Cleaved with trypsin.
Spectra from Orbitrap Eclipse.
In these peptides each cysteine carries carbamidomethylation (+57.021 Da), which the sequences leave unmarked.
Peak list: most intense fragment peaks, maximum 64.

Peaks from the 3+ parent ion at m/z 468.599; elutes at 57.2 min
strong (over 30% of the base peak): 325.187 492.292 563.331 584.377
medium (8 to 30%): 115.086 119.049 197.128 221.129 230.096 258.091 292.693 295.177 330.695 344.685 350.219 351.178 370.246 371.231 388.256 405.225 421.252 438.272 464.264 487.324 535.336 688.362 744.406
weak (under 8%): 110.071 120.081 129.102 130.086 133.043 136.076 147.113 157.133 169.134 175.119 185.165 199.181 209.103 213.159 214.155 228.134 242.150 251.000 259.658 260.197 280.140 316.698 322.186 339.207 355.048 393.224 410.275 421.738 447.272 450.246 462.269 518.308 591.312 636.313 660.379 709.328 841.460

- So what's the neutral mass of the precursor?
  A neutral mass of 1402.775 Da follows from (m/z − 1.00728) × 3.

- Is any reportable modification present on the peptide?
  No.

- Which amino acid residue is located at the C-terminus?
  Lysine, symbol K.

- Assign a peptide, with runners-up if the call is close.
  VIHAAAPCPVQIK
Estimated confidence: confident

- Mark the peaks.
  110.071 immonium H; 129.102 y1-H2O; 130.086 y1-NH3; 133.043 immonium C(cam); 147.113 y1; 169.134 PV-CO internal; 185.165 a2; 197.128 PV internal; 209.103 HA internal; 213.159 b2; 214.155 QI-CO internal; 228.134 VQ internal; 230.096 PC-CO internal; 242.150 QI internal; 258.091 PC internal; 260.197 y2; 280.140 HAA internal; 292.693 y5(2+); 322.186 IHA internal; 325.187 PVQ internal; 330.695 b7(2+); 350.219 b3; 351.178 HAAA internal; 370.246 y3-H2O; 371.231 y3-NH3; 388.256 y3; 393.224 IHAA internal; 421.252 b4; 438.272 PVQI internal; 487.324 y4; 492.292 b5; 535.336 a6; 563.331 b6; 584.377 y5; 660.379 b7; 744.406 y6; 841.460 y7

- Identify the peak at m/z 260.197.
  The signal at m/z 260.197 corresponds to y2, namely the last 2 residues (IK), charge 1+.